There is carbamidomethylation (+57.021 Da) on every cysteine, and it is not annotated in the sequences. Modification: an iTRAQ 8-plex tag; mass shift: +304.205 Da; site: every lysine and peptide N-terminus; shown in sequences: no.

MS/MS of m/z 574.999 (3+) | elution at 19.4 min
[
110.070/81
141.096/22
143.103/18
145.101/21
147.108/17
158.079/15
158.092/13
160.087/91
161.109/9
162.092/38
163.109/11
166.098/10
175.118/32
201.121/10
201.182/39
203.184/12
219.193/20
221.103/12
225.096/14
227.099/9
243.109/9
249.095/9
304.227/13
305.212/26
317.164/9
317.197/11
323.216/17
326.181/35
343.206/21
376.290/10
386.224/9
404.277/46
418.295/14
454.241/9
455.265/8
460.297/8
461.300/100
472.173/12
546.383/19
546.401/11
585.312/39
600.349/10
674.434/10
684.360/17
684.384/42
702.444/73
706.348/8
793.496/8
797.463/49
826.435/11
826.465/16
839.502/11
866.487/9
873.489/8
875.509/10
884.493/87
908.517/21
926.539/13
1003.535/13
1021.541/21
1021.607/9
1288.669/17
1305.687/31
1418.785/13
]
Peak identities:
m/z 175.118: y1+
m/z 343.206: y3+
m/z 585.312: y5+
m/z 684.384: y6+
m/z 797.463: y7+
m/z 884.493: y8+
m/z 1021.541: y9+
m/z 404.277: b1+
m/z 461.300: b2+
m/z 702.444: b4+
m/z 839.502: b5+
m/z 926.539: b6+
m/z 158.092: y1-NH3+
m/z 326.181: y3-NH3+
m/z 454.241: y4-NH3+
m/z 866.487: y8-H2O+
m/z 1003.535: y9-H2O+
m/z 908.517: b6-H2O+
m/z 455.265: b6-NH3++
m/z 1021.607: b7-H2O+
m/z 376.290: a1+
m/z 546.383: a3+
m/z 225.096: int(HS)
m/z 243.109: int(NQ)
m/z 110.070: imm. H
m/z 305.212: cleaved tag
Candidates, best first:
1. VGIQHSLVNQPAR | 99%
PTMs: only the fixed ones | Molecular formula: C68[13C]7H127N24[15N]O21 | Calculated mass: 1721.9844 Da | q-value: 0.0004 | Precursor neutral mass: 1721.975 Da | Order taken from the database: I3-Q4, N9-Q10, P11-A12

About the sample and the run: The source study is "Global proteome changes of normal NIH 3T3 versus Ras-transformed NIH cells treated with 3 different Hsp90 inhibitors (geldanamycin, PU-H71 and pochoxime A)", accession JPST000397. The sample under study is from Mus musculus. Recorded for this sample: material: cultured fibroblast cells; time: 24 h treatment; medium: DMEM with 10% fetal bovine serum; mixed in run: normal NIH-3T3 and Ras-transformed NIH-3T3 cells treated with vehicle (DMSO), geldanamycin, PU-H71 or pochoxime A. The protease here was trypsin. MS used: TripleTOF 5600.